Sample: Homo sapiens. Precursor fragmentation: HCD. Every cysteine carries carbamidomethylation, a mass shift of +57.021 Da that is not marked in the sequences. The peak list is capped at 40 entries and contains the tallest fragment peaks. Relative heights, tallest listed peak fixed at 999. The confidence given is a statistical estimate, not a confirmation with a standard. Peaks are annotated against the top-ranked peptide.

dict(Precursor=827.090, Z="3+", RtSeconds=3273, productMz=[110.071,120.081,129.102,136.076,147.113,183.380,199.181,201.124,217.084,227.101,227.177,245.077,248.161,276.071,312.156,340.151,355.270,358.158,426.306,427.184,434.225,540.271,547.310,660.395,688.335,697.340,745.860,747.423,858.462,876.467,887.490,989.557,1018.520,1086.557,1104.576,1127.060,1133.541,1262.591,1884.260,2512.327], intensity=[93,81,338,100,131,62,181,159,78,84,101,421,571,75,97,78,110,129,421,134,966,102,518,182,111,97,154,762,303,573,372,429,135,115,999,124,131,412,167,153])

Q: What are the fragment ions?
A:
147.113,y1 +K
248.161,y2 +T
434.225,y4 +GE
547.310,y5 +L
660.395,y6 +I
747.423,y7 +S
876.467,y8 +E
989.557,y9 +L
1104.576,y10 +D
355.270,b3 +KLL
426.306,b4 +A
887.490,b9
1018.520,b10 +M
1133.541,b11 +D
1262.591,b12 +E
688.335,b13++ +I
745.860,b14++ +D
129.102,y1-H2O
858.462,y8-H2O
1086.557,y10-H2O
199.181,LL-CO internal
201.124,SI internal
217.084,SE internal
227.177,LL internal
245.077,DE internal
340.151,DEI-H2O internal
358.158,DEI internal

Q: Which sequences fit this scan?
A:
1. KLLASEGSTMDEIDLESILGETK | 0.99

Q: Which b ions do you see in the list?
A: b3, b4, b9, b10, b11, b12, b13 and b14.

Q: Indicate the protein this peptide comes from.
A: Chromodomain-helicase-DNA-binding protein 1-like (CHD1L, Q86WJ1), residues 524 to 546.